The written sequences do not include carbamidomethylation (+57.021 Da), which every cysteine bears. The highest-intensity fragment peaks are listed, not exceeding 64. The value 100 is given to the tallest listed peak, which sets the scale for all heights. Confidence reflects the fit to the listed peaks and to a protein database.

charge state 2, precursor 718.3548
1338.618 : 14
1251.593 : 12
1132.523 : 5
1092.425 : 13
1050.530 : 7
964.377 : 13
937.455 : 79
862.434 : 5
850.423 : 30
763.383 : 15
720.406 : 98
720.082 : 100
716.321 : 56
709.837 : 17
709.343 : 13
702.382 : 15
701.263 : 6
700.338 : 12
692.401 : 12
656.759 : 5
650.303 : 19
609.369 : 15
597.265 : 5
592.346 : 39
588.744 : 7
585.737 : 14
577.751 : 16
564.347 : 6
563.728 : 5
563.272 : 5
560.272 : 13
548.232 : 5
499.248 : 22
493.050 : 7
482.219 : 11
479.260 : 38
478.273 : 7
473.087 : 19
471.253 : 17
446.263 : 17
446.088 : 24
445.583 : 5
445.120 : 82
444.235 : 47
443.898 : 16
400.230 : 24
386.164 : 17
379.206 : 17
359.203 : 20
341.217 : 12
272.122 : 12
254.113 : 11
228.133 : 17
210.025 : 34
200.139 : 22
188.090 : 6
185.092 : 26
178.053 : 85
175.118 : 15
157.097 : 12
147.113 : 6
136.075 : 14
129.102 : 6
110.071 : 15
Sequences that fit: {"PSSNLSSLSTASER": "99%"}
Molecular formula: C57H98N18O25
Calculated monoisotopic mass: 1434.6951 Da
Bonds covered: 11 of 13
Protein match: Bromodomain-containing protein 9 (Brd9, D4ACF5)
Residues: 710-723
Species: Rattus norvegicus
Precursor neutral mass: 1434.695 Da
Peak identities: 157.097 = a2, 175.118 = y1, 185.092 = b2, 254.113 = b3-18, 272.122 = b3, 386.164 = b4, 471.253 = a5, 482.219 = b5-17, 499.248 = b5, 563.272 = y5, 650.303 = y6, 709.343 = prec-18(2+), 709.837 = prec-17(2+), 763.383 = y7, 850.423 = y8, 937.455 = y9, 1050.530 = y10, 1132.523 = b12, 1251.593 = y12, 1338.618 = y13

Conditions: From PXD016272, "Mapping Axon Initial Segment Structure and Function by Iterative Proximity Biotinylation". Material from Rattus norvegicus was analysed. Conditions of this sample: strain: Sprague-Dawley; material: primary hippocampal neurons; extract: streptavidin pull-down of biotinylated proteins. enzyme=trypsin. Method used for fragmentation: HCD.